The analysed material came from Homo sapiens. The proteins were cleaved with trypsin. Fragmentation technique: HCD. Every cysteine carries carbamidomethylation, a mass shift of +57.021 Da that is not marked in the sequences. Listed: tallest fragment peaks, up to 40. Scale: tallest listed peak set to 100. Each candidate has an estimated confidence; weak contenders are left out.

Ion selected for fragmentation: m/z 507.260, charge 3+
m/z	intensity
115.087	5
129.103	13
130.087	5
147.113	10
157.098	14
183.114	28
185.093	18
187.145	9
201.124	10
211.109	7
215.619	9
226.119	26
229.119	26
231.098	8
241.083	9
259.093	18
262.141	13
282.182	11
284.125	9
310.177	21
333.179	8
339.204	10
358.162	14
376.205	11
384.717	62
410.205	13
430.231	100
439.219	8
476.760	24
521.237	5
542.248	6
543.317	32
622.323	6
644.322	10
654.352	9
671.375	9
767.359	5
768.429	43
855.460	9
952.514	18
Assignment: [-17.0265]-QVVEEPSPQLPADK, 99%
Modifications: cyclisation to pyroglutamate on the N-terminus
Chemical formula: C67H106N16O24
Theoretical neutral mass: 1518.7566 Da
Share of listed intensity explained: 94%
Neutral mass: 1518.758 Da
Fragment assignments: 430.23 = y(4) | 384.72 = y(7)²⁺ | 768.43 = y(7) | 543.32 = y(5) | 183.11 = a(2) | 226.12 = int(PQ) | 229.12 = int(VE) | 476.76 = y(9)²⁺ | 310.18 = b(3) | 952.51 = y(9) | 185.09 = int(PS) | 259.09 = int(EE) | 358.16 = int(VEE) | 157.10 = int(PS-CO) | 129.10 = y(1)-H2O | 262.14 = y(2) | 410.21 = int(PSPQ) | 282.18 = a(3) | 376.21 = y(7)-NH3²⁺ | 339.20 = int(PQL) | 147.11 = y(1) | 201.12 = int(VE-CO) | 671.38 = y(6) | 855.46 = y(8) | 654.35 = y(6)-NH3 | 215.62 = y(4)²⁺ | 241.08 = int(EE-H2O) | 284.13 = int(PAD) | 231.10 = int(EE-CO) | 333.18 = y(3) | 439.22 = b(4) | 211.11 = b(2) | 622.32 = int(PQLPAD) | 130.09 = y(1)-NH3